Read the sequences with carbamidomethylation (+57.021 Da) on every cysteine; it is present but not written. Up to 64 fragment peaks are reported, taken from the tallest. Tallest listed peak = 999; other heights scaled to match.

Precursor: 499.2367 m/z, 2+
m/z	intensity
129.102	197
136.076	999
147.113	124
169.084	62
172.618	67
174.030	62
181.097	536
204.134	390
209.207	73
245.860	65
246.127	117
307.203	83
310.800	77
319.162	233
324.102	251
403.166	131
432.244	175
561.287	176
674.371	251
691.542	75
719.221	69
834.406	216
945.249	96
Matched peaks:
- y(1)-H2O, 129.102
- immonium Y, 136.076
- y(1), 147.113
- y(2), 204.134
- y(3), 319.162
- b(2), 324.102
- internal CIE, 403.166
- y(4), 432.244
- y(5), 561.287
- y(6), 674.371
- y(7), 834.406
Possible identities:
1) YCIEIDGK	0.99
Modified residues: only the fixed ones | Theoretical neutral mass: 996.4586 Da | Precursor mass error: +0.2 ppm | Explained intensity: 69% | Source protein: Uncharacterized protein LOC113495683 (LOC113495683, A0A7E5VPU8) | Protein positions: 465-472 | Neutral mass: 996.459 Da | Residues whose order the peaks leave open: none

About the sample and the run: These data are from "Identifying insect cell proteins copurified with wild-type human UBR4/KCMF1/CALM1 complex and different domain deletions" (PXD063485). Sampled organism(s): Trichoplusia ni. Conditions of this sample: strain: High Five cells; material: purified recombinant human UBR4/KCMF1/CALM1 complex with copurified insect proteins; extract: HisTrap affinity and size-exclusion purification. The protease used was trypsin. For these measurements the instrument was Orbitrap Exploris 480 and fragmentation was done by HCD.